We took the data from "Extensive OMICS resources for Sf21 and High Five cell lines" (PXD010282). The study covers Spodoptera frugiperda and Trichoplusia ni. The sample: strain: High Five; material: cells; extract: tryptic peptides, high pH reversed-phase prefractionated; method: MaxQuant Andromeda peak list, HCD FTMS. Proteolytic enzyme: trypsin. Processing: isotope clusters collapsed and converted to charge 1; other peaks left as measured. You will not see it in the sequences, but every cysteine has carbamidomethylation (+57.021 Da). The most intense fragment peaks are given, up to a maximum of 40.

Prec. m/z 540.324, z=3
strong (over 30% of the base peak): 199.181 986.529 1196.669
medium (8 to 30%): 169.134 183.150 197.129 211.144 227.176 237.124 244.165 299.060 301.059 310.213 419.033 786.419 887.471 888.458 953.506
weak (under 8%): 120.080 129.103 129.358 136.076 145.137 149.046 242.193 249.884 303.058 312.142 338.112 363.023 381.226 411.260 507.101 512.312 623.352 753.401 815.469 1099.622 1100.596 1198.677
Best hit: LLPVPLVTYELHPK 99%
Modified residues: none
Calculated monoisotopic mass: 1617.9494 Da
Matched intensity: 74%
From protein: Beta-chimaerin (LOC113493681, A0A7E5VGY8)
Residues: 344-357
Organism: Trichoplusia ni
Measured neutral mass: 1617.950 Da
Order not fixed by the main ion series: P3-V4, E10-L11, P13-K14
Peak assignments:
129.103,y1-H2O
136.076,Imm-Y
169.134,PV-CO internal
183.150,LP-CO internal
197.129,PV internal
199.181,a2
211.144,LP internal
227.176,b2
244.165,y2
310.213,LPV internal
381.226,y3
411.260,PLVT internal
623.352,y5
786.419,y6
887.471,y7
986.529,y8
1099.622,y9
1196.669,y10